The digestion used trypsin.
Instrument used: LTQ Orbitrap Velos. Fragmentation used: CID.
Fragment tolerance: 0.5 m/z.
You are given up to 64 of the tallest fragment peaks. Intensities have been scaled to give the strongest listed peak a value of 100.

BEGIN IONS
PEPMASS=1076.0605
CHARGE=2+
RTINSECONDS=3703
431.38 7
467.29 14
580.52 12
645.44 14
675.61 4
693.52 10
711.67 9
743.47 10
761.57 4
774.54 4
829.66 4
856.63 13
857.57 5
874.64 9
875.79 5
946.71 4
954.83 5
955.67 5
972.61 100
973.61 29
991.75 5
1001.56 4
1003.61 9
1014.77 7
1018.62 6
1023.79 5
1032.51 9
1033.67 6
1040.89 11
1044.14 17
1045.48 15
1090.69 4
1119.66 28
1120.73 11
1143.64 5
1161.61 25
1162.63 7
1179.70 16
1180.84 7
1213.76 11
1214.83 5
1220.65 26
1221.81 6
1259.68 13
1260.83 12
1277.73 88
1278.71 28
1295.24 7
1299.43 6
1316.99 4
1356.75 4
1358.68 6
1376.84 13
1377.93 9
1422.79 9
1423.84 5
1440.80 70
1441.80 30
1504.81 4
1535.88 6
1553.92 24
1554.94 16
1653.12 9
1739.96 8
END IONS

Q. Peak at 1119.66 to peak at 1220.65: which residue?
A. The separation is 100.99, consistent with threonine (T) at residue mass 101.05.

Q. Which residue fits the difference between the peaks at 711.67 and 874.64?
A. The observed gap, 162.97, agrees with the residue mass of tyrosine (Y), 163.06.

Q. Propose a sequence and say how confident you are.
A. {"AGIGLSVIYGTM[Oxidation]PTETINAAR": "secure, 99%"}

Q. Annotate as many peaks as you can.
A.
431.38 y4
645.44 y6
774.54 y7
972.61 y9
1119.66 y10
1220.65 y11
1277.73 y12
1440.80 y13
1553.92 y14
1653.12 y15
1739.96 y16
1040.89 y20++
711.67 b8
874.64 b9
1179.70 b12
1259.68 y12-H2O
1422.79 y13-H2O
1535.88 y14-H2O
946.71 y18-H2O++
580.52 b7-H2O
693.52 b8-H2O
856.63 b9-H2O
1014.77 b11-H2O
1161.61 b12-H2O
875.79 b9 13C
973.61 y9 13C
1120.73 y10 13C
1162.63 b12-H2O 13C
1180.84 b12 13C
1221.81 y11 13C
1260.83 y12-H2O 13C
1278.71 y12 13C
1441.80 y13 13C
1554.94 y14 13C

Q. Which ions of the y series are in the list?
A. y4, y6, y7, y9, y10, y11, y12, y13, y14, y15, y16 and y20.

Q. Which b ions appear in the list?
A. b8, b9 and b12.